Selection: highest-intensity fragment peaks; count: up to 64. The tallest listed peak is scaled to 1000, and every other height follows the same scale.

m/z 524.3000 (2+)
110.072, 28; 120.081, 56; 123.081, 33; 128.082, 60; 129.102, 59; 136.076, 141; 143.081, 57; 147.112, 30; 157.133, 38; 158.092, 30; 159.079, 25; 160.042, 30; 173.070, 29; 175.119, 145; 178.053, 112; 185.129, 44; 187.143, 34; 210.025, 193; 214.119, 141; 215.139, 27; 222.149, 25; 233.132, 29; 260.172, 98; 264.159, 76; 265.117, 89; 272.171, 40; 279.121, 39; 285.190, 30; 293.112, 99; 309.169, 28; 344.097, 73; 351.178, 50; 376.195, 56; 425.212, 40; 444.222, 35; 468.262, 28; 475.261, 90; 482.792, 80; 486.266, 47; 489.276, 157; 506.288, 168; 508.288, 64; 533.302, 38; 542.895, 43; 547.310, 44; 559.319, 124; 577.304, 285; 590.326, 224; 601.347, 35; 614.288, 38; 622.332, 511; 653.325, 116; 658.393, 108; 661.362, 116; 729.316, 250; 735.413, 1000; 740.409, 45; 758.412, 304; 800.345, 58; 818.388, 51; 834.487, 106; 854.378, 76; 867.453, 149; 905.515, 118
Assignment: AAAVLFSNVR 99%
Chemical formula: C47H78N14O13 | Calculated monoisotopic mass: 1046.5873 Da | Intensity explained: 34% | Bonds covered: 6 of 9
Assignments: imm F = 120.08, b2 = 143.08, y1-NH3 = 158.09, y1 = 175.12, b3 = 214.12, y4 = 475.26, y5 = 622.33, y6 = 735.41, y7 = 834.49, y8 = 905.52

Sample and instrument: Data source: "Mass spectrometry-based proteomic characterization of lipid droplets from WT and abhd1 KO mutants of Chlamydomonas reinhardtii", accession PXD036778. The sample originates from Chlamydomonas reinhardtii. Lipid droplets were isolated from nitrogen-starved Chlamydomonas reinhardtii wild type and two abhd1 insertional knockout mutants. Label-free proteomics compares the LD protein composition between the mutants and wild type, with three replicates each. Sample details: material: isolated lipid droplets; treatment: nitrogen starvation; genotype: wild type. Proteolysis was carried out with trypsin. The instrument in this experiment was Q Exactive HF.